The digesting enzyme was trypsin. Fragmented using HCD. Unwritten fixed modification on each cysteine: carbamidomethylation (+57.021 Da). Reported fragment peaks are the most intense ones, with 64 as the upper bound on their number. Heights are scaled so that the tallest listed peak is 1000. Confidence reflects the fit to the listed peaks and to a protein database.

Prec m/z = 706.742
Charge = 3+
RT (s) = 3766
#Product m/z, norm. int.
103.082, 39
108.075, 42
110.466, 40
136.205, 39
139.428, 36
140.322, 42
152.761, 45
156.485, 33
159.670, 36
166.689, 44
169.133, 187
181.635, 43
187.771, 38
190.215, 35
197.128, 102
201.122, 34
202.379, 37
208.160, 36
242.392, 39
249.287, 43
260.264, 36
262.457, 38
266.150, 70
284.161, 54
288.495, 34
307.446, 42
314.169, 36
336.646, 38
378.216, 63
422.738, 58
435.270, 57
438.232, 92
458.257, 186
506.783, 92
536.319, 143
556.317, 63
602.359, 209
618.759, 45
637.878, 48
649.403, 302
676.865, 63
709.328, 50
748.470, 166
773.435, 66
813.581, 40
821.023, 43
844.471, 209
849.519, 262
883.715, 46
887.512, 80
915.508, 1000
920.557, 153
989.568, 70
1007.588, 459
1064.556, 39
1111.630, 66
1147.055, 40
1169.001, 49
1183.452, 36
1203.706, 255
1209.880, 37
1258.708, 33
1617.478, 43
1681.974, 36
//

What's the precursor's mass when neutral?
The value is 2117.204 Da, the product of (m/z − 1.00728) and 3.

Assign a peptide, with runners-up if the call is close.
1. VRLM[Oxidation]VTGAAPVSATVLTFLR 0.99

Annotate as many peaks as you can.
169.13: int(PV-CO), 197.13: int(PV), 201.12: int(VT), 266.15: int(PVS-H2O), 284.16: int(PVS), 378.22: b(7)-H2O++, 422.74: b(8)++, 435.27: y(3), 458.26: b(9)++, 506.78: b(10)++, 536.32: y(4), 556.32: b(11)++, 602.36: y(11)++, 637.88: y(12)++, 649.40: y(5), 676.87: b(14)-H2O++, 748.47: y(6), 773.44: b(7), 844.47: b(8), 849.52: y(7), 887.51: a(9), 915.51: b(9), 920.56: y(8), 1007.59: y(9), 1111.63: b(11), 1203.71: y(11)